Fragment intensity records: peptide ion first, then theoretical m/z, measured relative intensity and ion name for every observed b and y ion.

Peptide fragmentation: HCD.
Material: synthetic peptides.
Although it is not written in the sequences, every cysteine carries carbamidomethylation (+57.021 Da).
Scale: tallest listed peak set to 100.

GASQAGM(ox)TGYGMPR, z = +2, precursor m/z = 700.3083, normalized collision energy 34
129.066 32 b(2)
175.119 40 y(1)
216.098 98 b(3)
272.172 61 y(2)
344.156 10 b(4)
403.212 7 y(3)
415.194 14 b(5)
460.234 22 y(4)
623.297 6 y(5)
680.318 37 y(6)
781.366 38 y(7)
928.402 15 y(8)
985.423 100 y(9)
1056.460 78 y(10)

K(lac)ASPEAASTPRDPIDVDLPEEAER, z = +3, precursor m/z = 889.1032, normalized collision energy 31
175.119 51 y(1)
180.100 1 b(3)²⁺
188.103 1 y(3)²⁺
272.160 66 b(2)
304.162 2 y(2)
317.146 1 y(5)²⁺
359.193 100 b(3)
375.199 2 y(3)
422.214 1 y(7)²⁺
456.245 3 b(4)
458.225 1 b(9)²⁺
504.241 8 y(4)
529.262 2 y(9)²⁺
585.288 4 b(5)
633.284 4 y(5)
643.317 8 y(11)²⁺
656.325 2 b(6)
690.841 4 b(13)²⁺
691.844 2 y(12)²⁺
730.337 29 y(6)
804.897 6 b(15)²⁺
827.408 4 y(14)²⁺
843.421 29 y(7)
854.431 4 b(16)²⁺
875.934 11 y(15)²⁺
915.442 1 b(9)
926.458 8 y(16)²⁺
958.448 4 y(8)
968.487 1 b(18)²⁺
969.974 19 y(17)²⁺
1005.492 23 y(18)²⁺
1041.011 40 y(19)²⁺
1057.516 19 y(9)
1105.532 1 y(20)²⁺
1154.059 78 y(21)²⁺
1168.596 1 b(11)
1172.543 12 y(10)
1197.575 49 y(22)²⁺
1233.093 17 y(23)²⁺
1285.627 2 y(11)
1382.680 5 y(12)
1497.707 1 y(13)
1707.855 1 b(16)

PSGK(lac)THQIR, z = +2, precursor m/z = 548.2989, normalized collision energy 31
175.119 100 y(1)
185.092 44 b(2)
288.203 23 y(2)
416.262 23 y(3)
427.746 42 y(6)²⁺
442.230 23 b(4)
456.257 45 y(7)²⁺
461.243 46 b(8)²⁺
499.773 61 y(8)²⁺
553.320 18 y(4)
654.368 56 y(5)
680.336 2 b(6)
808.395 8 b(7)
854.484 7 y(6)
911.506 52 y(7)
921.479 5 b(8)
998.538 75 y(8)

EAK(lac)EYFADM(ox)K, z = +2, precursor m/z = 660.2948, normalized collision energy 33
147.113 30 y(1)
201.087 2 b(2)
294.148 100 y(2)
409.175 40 y(3)
627.281 19 y(5)
790.344 10 y(6)
1119.503 9 y(8)

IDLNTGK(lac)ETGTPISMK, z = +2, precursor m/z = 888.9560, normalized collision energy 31
147.113 40 y(1)
229.118 82 b(2)
278.153 36 y(2)
365.185 86 y(3)
456.245 32 b(4)
478.269 7 y(4)
522.764 2 b(9)²⁺
557.293 18 b(5)
575.322 100 y(5)
582.302 27 y(10)²⁺
601.799 1 b(11)²⁺
610.813 2 y(11)²⁺
650.325 1 b(12)²⁺
676.370 10 y(6)
733.391 47 y(7)
774.901 2 y(14)²⁺
834.439 45 y(8)
943.473 4 b(8)
963.482 65 y(9)
1044.521 6 b(9)
1101.542 1 b(10)
1163.598 22 y(10)
1220.619 53 y(11)
1321.667 38 y(12)
1435.710 8 y(13)

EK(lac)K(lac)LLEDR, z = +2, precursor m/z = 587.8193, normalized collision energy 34
175.119 35 y(1)
290.146 33 y(2)
330.166 11 b(2)
419.188 42 y(3)
423.240 5 y(6)²⁺
443.250 1 b(6)²⁺
523.298 5 y(7)²⁺
530.282 9 b(3)
532.273 73 y(4)
643.366 1 b(4)
645.357 97 y(5)
756.450 1 b(5)
845.473 100 y(6)
1045.589 2 y(7)

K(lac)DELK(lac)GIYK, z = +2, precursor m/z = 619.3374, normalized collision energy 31
147.113 81 y(1)
310.176 100 y(2)
316.150 69 b(2)
379.700 1 b(5)²⁺
423.260 9 y(3)
445.193 60 b(3)
480.282 82 y(4)
558.277 23 b(4)
680.398 89 y(5)
758.393 8 b(5)
793.482 35 y(6)
815.415 8 b(6)
922.524 61 y(7)
928.499 8 b(7)
1037.551 71 y(8)
1091.562 1 b(8)

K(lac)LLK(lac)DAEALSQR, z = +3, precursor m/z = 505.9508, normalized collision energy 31
175.119 90 y(1)
252.150 5 y(4)²⁺
303.178 42 y(2)
314.207 14 b(2)
371.721 7 b(5)²⁺
390.210 100 y(3)
427.292 24 b(3)
503.294 77 y(4)
545.280 4 y(9)²⁺
574.331 67 y(5)
607.337 11 b(10)²⁺
627.408 20 b(4)
671.367 17 b(11)²⁺
703.373 51 y(6)
742.435 22 b(5)
942.514 1 b(7)
1013.551 19 b(8)